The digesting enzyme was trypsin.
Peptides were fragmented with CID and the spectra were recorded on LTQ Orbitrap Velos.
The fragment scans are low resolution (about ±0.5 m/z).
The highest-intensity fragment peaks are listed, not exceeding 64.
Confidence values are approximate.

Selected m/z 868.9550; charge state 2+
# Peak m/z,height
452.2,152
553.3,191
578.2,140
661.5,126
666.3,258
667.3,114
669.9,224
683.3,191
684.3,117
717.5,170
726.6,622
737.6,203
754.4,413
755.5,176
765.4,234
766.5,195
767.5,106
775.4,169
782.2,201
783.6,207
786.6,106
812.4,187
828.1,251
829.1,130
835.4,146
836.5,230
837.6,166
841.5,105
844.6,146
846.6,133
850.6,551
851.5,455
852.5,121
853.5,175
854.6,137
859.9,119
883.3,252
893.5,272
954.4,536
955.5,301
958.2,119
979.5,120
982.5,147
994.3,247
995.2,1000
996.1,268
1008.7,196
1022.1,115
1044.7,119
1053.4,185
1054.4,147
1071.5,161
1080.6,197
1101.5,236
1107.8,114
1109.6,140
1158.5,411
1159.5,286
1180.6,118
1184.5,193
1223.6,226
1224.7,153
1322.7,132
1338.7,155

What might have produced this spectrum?
LGDIDNTDKVLTFGTK
Reliability: almost certain, 99%
Alternative assignments: none in contention

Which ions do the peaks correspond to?
452.2 = y4, 553.3 = y5, 666.3 = y6, 667.3 = y6 M+1, 669.9 = y12²⁺, 726.6 = y13²⁺, 765.4 = y7, 812.4 = y15²⁺, 859.9 = prec-H2O²⁺, 893.5 = y8, 954.4 = b9-H2O, 955.5 = b9-H2O M+1, 1071.5 = b10, 1109.6 = y10, 1184.5 = b11, 1223.6 = y11, 1224.7 = y11 M+1, 1338.7 = y12

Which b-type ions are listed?
b10 and b11.